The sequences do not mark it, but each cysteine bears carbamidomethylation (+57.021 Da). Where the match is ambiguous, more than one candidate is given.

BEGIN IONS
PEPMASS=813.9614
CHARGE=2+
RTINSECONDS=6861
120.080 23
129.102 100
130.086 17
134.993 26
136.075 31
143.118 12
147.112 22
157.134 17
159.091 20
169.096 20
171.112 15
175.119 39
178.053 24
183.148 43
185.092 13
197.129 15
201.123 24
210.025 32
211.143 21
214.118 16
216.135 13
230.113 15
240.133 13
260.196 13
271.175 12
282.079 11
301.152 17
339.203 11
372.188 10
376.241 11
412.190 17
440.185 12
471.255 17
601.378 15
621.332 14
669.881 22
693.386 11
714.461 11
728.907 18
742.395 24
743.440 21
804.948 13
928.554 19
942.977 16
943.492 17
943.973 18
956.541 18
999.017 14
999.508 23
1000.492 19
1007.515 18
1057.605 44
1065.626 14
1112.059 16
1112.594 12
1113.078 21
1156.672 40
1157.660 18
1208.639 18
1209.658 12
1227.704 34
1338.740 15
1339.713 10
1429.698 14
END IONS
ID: VATQAVEDVLNIAKR
P(correct): 99%
Other possibilities: none close
Molecular formula: C70H123N21O23
Precursor error: -1.1 ppm
Cleavages seen: 8 of 14
Source protein: NAD kinase 2, mitochondrial (NADK2, Q4G0N4)
Residues: 326-340
Protein's organism: Homo sapiens
Measured neutral mass: 1625.908 Da
Peak identities: 175.12 = y1, 601.38 = y5, 714.46 = y6, 928.55 = y8, 1057.61 = y9, 1156.67 = y10, 1227.70 = y11, 728.91 = y13^2+, 171.11 = b2, 471.26 = b5, 1338.74 = y12-NH3, 143.12 = a2, 301.15 = int(ATQ), 372.19 = int(ATQA)

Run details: The study's record names Homo sapiens and Mus musculus. Protease for the digest: trypsin. Acquisition was done on Q Exactive.